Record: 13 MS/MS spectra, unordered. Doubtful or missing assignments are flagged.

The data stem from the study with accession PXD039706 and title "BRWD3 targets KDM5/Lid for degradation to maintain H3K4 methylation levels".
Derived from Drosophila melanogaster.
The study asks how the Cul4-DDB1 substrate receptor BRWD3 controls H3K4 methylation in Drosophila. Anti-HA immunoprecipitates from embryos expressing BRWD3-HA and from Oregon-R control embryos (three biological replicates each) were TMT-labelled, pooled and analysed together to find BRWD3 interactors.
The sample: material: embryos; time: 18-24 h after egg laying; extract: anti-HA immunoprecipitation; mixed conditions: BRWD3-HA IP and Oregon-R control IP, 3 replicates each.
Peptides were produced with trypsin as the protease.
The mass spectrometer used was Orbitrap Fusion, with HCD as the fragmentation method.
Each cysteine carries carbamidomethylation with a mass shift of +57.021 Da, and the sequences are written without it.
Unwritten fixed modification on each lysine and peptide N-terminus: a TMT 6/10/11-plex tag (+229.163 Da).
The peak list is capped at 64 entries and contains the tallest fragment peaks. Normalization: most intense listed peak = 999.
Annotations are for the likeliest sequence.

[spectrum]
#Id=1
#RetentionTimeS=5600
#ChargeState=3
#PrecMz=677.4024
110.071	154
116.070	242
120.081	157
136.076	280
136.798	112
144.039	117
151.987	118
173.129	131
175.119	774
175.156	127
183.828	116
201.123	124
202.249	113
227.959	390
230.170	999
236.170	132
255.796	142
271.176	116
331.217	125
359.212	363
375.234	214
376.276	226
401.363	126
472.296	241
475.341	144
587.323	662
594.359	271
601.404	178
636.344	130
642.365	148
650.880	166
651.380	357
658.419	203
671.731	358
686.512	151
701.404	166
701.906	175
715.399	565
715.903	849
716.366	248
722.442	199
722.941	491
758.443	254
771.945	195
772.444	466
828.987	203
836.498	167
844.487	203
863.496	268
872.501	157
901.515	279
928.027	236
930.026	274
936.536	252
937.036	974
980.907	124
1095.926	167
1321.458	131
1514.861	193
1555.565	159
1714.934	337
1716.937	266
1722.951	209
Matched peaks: 175.12 -> y1+, 375.23 -> y3+, 601.40 -> y5+, 844.49 -> y7+, 722.44 -> y10++, 836.50 -> y12++, 359.21 -> b1+, 472.30 -> b2+, 587.32 -> b3+, 716.37 -> b4+, 650.88 -> b7++, 715.40 -> b8++, 771.95 -> b9++, 271.18 -> y2-NH3+, 642.37 -> b7-NH3++, 331.22 -> a1+, 671.73 -> p-NH3+++, 230.17 -> whole tag, 715.90 -> b8++ isotope
Possible sequences: {"Q(+0.98)LDELKNELLSLR": "confident"}
Formula: C84[13C]8H158N20[15N]2O28
Bonds covered: 10 of 12

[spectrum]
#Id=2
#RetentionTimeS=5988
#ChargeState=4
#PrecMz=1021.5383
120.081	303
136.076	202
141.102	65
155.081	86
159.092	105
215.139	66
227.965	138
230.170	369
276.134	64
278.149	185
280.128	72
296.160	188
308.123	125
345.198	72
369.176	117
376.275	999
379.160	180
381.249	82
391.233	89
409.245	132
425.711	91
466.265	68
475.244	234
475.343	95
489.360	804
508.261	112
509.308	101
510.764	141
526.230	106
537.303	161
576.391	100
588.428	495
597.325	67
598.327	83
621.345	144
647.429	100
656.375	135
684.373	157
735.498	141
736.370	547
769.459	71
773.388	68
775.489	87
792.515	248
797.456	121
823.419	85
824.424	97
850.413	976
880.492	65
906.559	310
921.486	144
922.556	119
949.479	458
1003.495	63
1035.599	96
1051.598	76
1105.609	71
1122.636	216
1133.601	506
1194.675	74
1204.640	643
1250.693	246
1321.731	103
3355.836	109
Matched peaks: 376.28 -> y1+, 489.36 -> y2+, 588.43 -> y3+, 735.50 -> y4+, 792.52 -> y5+, 906.56 -> y6+, 1035.60 -> y7+, 1122.64 -> y8+, 1250.69 -> y10+, 1321.73 -> y11+, 345.20 -> b1+, 508.26 -> b2+, 621.35 -> b3+, 736.37 -> b4+, 850.41 -> b5+, 949.48 -> b6+, 1133.60 -> b8+, 1204.64 -> b9+, 775.49 -> y5-NH3+, 1105.61 -> y8-NH3+, 1003.50 -> b7-NH3+, 921.49 -> a6+, 215.14 -> internal-TI, 276.13 -> internal-GAF, 278.15 -> internal-PPT-H2O, 296.16 -> internal-PPT, 409.25 -> internal-PPTI, 466.27 -> internal-PPTIG, 537.30 -> internal-PPTIGA, 120.08 -> imm. F, 136.08 -> imm. Y, 230.17 -> whole tag
Possible sequences: {"DYLDNVAIAPPTIGAFLTGQGSGSDAAGASENGFVIK with an M+1 precursor": "confident"}
Formula: C176[13C]8H287N43[15N]2O59
Bonds covered: 18 of 36

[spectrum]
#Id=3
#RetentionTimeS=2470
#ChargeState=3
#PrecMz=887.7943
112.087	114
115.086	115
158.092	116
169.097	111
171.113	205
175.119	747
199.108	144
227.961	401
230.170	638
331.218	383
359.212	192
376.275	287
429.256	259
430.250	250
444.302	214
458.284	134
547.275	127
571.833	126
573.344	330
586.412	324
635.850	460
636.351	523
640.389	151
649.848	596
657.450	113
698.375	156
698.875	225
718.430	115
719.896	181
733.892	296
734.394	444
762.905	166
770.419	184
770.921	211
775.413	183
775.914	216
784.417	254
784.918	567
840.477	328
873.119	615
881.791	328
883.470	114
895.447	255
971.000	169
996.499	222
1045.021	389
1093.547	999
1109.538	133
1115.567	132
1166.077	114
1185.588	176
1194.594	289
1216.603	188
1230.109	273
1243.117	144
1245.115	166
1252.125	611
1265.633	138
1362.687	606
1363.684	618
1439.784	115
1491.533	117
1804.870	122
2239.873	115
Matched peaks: 175.12 -> y1+, 895.45 -> y9+, 996.50 -> y10+, 1093.55 -> y11+, 547.28 -> y11++, 1194.59 -> y12+, 1265.63 -> y13+, 1362.69 -> y14+, 331.22 -> b1+, 444.30 -> b2+, 573.34 -> b3+, 429.26 -> b5++, 649.85 -> b9++, 698.38 -> b10++, 733.89 -> b11++, 784.42 -> b12++, 883.47 -> b14++, 158.09 -> y1-NH3+, 840.48 -> b5-NH3+, 775.41 -> b12-H2O++, 1185.59 -> b21-NH3++, 881.79 -> p-NH3+++, 169.10 -> internal-PA, 171.11 -> internal-PT-CO, 199.11 -> internal-PT, 112.09 -> imm. R-NH3, 230.17 -> whole tag, 698.88 -> b10++ isotope, 734.39 -> b11++ isotope, 775.91 -> b12-H2O++ isotope, 784.92 -> b12++ isotope, 1363.68 -> y14+ isotope
Possible sequences: {"TLEQRPTNEPATPTSSTTSASVR with an M+1 precursor": "confident"}
Formula: C107[13C]4H187N32[15N]O42
Bonds covered: 11 of 22

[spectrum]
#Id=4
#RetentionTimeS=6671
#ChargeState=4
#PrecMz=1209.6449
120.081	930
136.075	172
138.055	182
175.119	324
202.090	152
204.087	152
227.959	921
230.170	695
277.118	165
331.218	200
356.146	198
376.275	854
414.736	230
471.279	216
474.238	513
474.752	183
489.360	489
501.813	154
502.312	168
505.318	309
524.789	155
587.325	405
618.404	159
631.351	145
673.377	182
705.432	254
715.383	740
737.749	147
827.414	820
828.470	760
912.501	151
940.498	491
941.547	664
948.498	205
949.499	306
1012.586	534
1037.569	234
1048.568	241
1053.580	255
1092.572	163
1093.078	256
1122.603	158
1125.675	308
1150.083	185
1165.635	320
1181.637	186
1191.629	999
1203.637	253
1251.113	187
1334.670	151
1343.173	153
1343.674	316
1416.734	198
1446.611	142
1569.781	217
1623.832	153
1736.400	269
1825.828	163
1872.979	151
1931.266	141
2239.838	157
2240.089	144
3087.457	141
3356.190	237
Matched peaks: 175.12 -> y1+, 1191.63 -> y19++, 474.24 -> b2+, 587.33 -> b3+, 715.38 -> b4+, 828.47 -> b5+, 941.55 -> b6+, 1012.59 -> b7+, 1125.68 -> b8+, 827.41 -> y7-NH3+, 1872.98 -> b15-H2O+, 331.22 -> a1+, 120.08 -> imm. F, 230.17 -> whole tag
Possible sequences: {"EDLQLIAISDDSFLTLMTESGDLREDLKVPEGELGEQLR with an M+2 precursor": "tentative"}

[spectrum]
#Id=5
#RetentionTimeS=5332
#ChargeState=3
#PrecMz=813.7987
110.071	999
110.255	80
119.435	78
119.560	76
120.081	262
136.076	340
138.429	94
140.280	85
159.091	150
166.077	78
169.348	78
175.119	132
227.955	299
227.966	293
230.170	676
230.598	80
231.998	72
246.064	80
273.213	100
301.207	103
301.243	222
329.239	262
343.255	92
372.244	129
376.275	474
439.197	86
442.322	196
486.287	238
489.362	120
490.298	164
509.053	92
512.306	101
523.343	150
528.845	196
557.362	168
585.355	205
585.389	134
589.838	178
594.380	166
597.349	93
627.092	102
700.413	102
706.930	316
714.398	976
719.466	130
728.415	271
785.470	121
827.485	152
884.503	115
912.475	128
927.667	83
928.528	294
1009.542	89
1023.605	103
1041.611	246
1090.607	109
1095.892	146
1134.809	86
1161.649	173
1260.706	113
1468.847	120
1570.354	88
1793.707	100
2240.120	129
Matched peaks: 175.12 -> y1+, 490.30 -> y4+, 1090.61 -> y10+, 1161.65 -> y11+, 1260.71 -> y12+, 343.26 -> b1+, 728.42 -> b5+, 827.49 -> b6+, 928.53 -> b7+, 1041.61 -> b8+, 589.84 -> b9++, 1023.61 -> b8-H2O+, 110.07 -> imm. H, 230.17 -> whole tag
Possible sequences: {"LGNVDVTLHVATLLGTDTITR with an M+1 precursor": "confident"}
Formula: C104[13C]4H185N28[15N]O34
Bonds covered: 10 of 20

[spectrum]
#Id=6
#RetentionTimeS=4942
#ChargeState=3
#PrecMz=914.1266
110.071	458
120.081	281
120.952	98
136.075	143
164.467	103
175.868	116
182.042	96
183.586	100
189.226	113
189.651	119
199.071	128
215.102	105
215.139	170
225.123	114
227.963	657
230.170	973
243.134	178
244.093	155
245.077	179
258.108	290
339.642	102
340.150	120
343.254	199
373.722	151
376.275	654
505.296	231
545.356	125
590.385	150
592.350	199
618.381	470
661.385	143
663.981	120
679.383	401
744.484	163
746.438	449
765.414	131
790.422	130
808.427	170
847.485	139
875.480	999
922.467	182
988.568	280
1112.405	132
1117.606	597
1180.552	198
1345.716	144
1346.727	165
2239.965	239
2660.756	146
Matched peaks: 376.28 -> y1+, 592.35 -> y3+, 679.38 -> y4+, 808.43 -> y5+, 922.47 -> y6+, 1180.55 -> y8+, 505.30 -> b2+, 618.38 -> b3+, 746.44 -> b4+, 875.48 -> b5+, 988.57 -> b6+, 1117.61 -> b7+, 1345.72 -> b9+, 590.39 -> a3+, 847.49 -> a5+, 215.10 -> internal-DV, 215.14 -> internal-EI-CO, 225.12 -> internal-EI-H2O, 243.13 -> internal-EI, 244.09 -> internal-EN, 245.08 -> internal-DE, 258.11 -> internal-QE, 120.08 -> imm. F, 230.17 -> whole tag, 1346.73 -> b9+ isotope
Possible sequences: {"FQIQEIEIDVDEENESSEK with an M+1 precursor": "confident"}
Formula: C112[13C]8H189N25[15N]2O45
Bonds covered: 13 of 18

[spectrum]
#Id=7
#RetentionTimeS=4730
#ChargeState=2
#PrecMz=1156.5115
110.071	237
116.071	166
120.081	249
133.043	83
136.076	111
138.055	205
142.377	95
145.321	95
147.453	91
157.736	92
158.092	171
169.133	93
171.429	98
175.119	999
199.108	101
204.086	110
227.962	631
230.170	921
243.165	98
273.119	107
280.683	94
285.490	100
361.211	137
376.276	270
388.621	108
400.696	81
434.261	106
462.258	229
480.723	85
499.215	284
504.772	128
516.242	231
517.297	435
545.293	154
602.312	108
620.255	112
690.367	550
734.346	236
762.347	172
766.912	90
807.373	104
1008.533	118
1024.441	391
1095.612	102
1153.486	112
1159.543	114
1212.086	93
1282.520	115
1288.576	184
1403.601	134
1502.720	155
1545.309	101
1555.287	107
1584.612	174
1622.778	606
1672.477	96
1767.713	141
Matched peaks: 175.12 -> y1+, 516.24 -> y4+, 1159.54 -> y10+, 1288.58 -> y11+, 1403.60 -> y12+, 1767.71 -> y15+, 545.29 -> b3+, 602.31 -> b4+, 762.35 -> b5+, 1024.44 -> b7+, 1153.49 -> b8+, 1282.52 -> b9+, 1584.61 -> b12+, 158.09 -> y1-NH3+, 273.12 -> y2-NH3+, 499.22 -> y4-NH3+, 517.30 -> a3+, 734.35 -> a5+, 120.08 -> imm. F, 133.04 -> imm. C(cam), 230.17 -> whole tag
Possible sequences: {"N(-17.03)AFGCFDEENMGVLPEDR": "leaning"}

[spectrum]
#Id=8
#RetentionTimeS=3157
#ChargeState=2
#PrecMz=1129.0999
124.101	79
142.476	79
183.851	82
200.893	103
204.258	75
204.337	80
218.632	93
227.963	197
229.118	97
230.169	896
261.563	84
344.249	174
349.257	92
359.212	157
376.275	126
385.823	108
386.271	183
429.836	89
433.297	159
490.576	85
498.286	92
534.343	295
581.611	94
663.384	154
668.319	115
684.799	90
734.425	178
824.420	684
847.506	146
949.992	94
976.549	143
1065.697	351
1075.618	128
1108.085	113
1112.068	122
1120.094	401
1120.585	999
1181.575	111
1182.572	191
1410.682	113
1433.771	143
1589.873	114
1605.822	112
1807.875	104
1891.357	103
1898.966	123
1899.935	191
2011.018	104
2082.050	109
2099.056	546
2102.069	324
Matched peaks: 376.28 -> y1+, 433.30 -> y2+, 534.34 -> y3+, 663.38 -> y4+, 734.43 -> y5+, 847.51 -> y6+, 976.55 -> y7+, 1075.62 -> y8+, 386.27 -> b1+, 824.42 -> b5+, 1181.58 -> b8+, 498.29 -> b2-NH3+, 230.17 -> whole tag, 1182.57 -> b8+ isotope
Possible sequences: {"REHGDEVEVELAETGK with an M+1 precursor": "confident"}
Formula: C90[13C]8H160N24[15N]2O34
Bonds covered: 10 of 15

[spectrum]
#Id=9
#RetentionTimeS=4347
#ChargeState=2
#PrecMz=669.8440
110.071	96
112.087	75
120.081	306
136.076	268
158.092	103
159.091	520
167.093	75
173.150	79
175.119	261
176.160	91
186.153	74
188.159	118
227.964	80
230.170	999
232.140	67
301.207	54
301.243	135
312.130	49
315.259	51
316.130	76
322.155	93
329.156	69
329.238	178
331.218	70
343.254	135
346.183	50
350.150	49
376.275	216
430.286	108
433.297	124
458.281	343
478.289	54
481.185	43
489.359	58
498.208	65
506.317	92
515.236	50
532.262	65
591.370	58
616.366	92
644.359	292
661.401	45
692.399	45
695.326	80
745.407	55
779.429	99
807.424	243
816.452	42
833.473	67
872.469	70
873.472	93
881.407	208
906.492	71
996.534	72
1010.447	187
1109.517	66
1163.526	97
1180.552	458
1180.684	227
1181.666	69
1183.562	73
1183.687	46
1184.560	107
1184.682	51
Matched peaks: 175.12 -> y1+, 232.14 -> y2+, 346.18 -> y3+, 532.26 -> y4+, 695.33 -> y5+, 881.41 -> y6+, 1010.45 -> y7+, 329.24 -> b1+, 458.28 -> b2+, 644.36 -> b3+, 807.42 -> b4+, 158.09 -> y1-NH3+, 329.16 -> y3-NH3+, 515.24 -> y4-NH3+, 301.24 -> a1+, 430.29 -> a2+, 616.37 -> a3+, 779.43 -> a4+, 112.09 -> imm. R-NH3, 136.08 -> imm. Y, 159.09 -> imm. W, 230.17 -> whole tag
Possible sequences: {"VEWYWNGR": "confident"}
Formula: C61[13C]4H88N15[15N]O15
Bonds covered: 7 of 7

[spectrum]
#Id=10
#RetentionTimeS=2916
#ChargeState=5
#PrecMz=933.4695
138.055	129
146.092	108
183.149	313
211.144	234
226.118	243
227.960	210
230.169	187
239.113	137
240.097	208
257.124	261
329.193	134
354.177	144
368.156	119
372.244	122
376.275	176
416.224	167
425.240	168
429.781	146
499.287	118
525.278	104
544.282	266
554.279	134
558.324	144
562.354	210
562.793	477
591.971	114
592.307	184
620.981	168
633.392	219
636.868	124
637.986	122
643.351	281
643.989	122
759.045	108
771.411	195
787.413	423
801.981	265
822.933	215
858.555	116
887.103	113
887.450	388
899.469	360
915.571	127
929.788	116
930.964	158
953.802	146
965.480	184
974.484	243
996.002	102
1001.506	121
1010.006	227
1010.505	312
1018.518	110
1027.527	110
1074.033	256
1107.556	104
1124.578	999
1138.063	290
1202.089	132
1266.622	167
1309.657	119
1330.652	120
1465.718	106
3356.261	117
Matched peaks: 329.19 -> y3+, 416.22 -> y4+, 544.28 -> y5+, 643.35 -> y6+, 771.41 -> y7+, 899.47 -> y8+, 1027.53 -> y9+, 1124.58 -> y10+, 562.79 -> y10++, 1309.66 -> y12+, 858.56 -> b3+, 429.78 -> b3++, 915.57 -> b4+, 636.87 -> b7++, 787.41 -> b10++, 525.28 -> b10+++, 822.93 -> b11++, 887.45 -> b12++, 591.97 -> b12+++, 930.96 -> b13++, 620.98 -> b13+++, 974.48 -> b14++, 1010.01 -> b15++, 1074.03 -> b16++, 1138.06 -> b17++, 759.05 -> b17+++, 1202.09 -> b18++, 1266.62 -> b19++, 1330.65 -> b20++, 953.80 -> b22+++, 1465.72 -> b23++, 1010.51 -> y9-NH3+, 1107.56 -> y10-NH3+, 554.28 -> y10-NH3++, 965.48 -> b14-H2O++, 183.15 -> internal-PI-CO, 211.14 -> internal-PI, 226.12 -> internal-QP, 257.12 -> internal-QQ, 354.18 -> internal-QPQ, 425.24 -> internal-PIVD, 230.17 -> whole tag, 592.31 -> b12+++ isotope
Possible sequences: {"RKDGEVEGEDAESSAQQQQ(+0.98)QQAAPIVDGQPQQQVQSGPR": "tentative", "RKDGEVEGEDAESSAQQQQQQAAPIVDGQPQQQVQSGPR with an M+1 precursor": "doubtful", "RKDGEVEGEDAESSAQQQQQ(+0.98)QAAPIVDGQPQQQVQSGPR": "doubtful"}

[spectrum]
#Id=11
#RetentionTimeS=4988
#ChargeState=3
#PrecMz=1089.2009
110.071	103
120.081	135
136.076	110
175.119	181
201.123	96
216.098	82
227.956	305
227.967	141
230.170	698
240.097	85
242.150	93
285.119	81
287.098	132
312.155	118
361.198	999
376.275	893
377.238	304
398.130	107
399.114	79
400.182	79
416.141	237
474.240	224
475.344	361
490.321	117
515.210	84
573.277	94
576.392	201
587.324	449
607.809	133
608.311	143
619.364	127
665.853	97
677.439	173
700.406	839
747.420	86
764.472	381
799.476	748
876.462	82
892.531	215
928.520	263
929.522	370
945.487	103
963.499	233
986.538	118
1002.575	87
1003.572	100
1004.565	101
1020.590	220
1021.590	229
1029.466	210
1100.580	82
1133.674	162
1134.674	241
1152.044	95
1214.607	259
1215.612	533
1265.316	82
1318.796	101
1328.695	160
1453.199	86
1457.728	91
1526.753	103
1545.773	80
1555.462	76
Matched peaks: 175.12 -> y1+, 361.20 -> y2+, 573.28 -> y4+, 1029.47 -> y8+, 377.24 -> b1+, 490.32 -> b2+, 619.36 -> b3+, 747.42 -> b4+, 876.46 -> b5+, 963.50 -> b6+, 945.49 -> b6-H2O+, 120.08 -> imm. F, 230.17 -> whole tag
Possible sequences: {"FIEQESPPAAVFSQDFGRPTEEPDWR with an M+1 precursor": "fairly confident"}
Formula: C145[13C]4H215N36[15N]O46
Bonds covered: 10 of 25

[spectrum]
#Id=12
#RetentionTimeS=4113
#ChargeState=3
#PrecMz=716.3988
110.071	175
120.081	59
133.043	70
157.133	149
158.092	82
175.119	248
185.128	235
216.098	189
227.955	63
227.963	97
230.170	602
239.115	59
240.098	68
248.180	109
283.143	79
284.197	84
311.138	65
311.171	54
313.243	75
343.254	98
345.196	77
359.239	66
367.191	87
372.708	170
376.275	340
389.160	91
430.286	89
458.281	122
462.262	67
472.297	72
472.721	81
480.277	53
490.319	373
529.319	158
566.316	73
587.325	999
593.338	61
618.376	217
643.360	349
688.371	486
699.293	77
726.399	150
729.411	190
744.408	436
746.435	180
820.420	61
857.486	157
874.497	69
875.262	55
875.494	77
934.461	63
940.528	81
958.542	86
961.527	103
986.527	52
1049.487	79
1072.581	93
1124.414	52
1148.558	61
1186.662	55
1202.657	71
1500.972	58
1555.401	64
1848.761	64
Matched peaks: 376.28 -> y1+, 490.32 -> y2+, 618.38 -> y3+, 746.44 -> y4+, 874.50 -> y5+, 961.53 -> y6+, 345.20 -> b1+, 458.28 -> b2+, 529.32 -> b3+, 643.36 -> b4+, 744.41 -> b5+, 857.49 -> b6+, 958.54 -> b7+, 1072.58 -> b8+, 729.41 -> y4-NH3+, 726.40 -> b5-H2O+, 940.53 -> b7-H2O+, 430.29 -> a2+, 230.17 -> whole tag, 875.49 -> y5+ isotope
Possible sequences: {"DIANTITNLSQQQNK with an M+1 precursor": "confident"}
Formula: C85[13C]8H158N24[15N]2O31
Bonds covered: 14 of 14

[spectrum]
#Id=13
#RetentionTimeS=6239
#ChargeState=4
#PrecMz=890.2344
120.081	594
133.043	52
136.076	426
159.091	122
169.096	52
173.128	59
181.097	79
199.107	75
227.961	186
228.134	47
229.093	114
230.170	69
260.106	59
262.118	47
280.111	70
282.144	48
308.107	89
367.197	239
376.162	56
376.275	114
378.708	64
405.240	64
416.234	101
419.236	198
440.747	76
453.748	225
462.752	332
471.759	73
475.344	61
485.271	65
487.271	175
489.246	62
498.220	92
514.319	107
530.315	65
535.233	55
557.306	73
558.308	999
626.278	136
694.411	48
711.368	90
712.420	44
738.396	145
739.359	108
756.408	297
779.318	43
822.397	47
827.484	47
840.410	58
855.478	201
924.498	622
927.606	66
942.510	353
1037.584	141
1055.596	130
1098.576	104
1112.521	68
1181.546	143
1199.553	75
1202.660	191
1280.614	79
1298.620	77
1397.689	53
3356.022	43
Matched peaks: 376.28 -> y1+, 475.34 -> y2+, 927.61 -> y6+, 514.32 -> b3+, 712.42 -> b5+, 1098.58 -> b8+, 694.41 -> b5-H2O+, 120.08 -> imm. F, 133.04 -> imm. C(cam), 159.09 -> imm. W, 230.17 -> whole tag
Possible sequences: {"GNIPTWAEVLAGGCAGASQVVFTNPLEIVK with an M+1 precursor": "doubtful", "GNIPTWAEVLAGGCAGASQVVFTN(+0.98)PLEIVK": "doubtful", "GNIPTWAEVLAGGCAGASQ(+0.98)VVFTNPLEIVK": "doubtful"}